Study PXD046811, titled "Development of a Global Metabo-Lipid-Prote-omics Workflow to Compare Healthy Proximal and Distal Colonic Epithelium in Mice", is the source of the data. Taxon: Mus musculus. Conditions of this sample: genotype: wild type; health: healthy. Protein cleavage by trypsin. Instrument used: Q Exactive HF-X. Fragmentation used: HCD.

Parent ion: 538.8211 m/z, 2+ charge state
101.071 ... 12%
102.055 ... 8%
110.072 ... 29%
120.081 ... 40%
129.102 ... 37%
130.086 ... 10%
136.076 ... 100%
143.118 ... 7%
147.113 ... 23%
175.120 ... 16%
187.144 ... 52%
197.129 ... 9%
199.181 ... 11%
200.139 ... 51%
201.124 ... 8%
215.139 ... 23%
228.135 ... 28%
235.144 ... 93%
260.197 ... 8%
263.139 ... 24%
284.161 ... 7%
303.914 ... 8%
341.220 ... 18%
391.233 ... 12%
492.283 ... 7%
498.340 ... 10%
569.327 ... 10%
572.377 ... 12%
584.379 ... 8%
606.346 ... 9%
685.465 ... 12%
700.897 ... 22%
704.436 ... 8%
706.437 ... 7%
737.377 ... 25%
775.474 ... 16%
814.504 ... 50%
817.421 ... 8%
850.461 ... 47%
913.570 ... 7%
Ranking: {"TSIAVITPFK": 0.85}
Precursor mass error: -0.1 ppm
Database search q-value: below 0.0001
Measured neutral mass: 1075.628 Da
Order not shown by the fragments: T1-I3, V5-I6, P8-F9
Annotated peaks: 120.08 is F immonium, 129.10 is y1-H2O, 130.09 is y1-NH3, 147.11 is y1, 284.16 is b3-H2O, 391.23 is y3, 492.28 is y4, 704.44 is y6, 775.47 is y7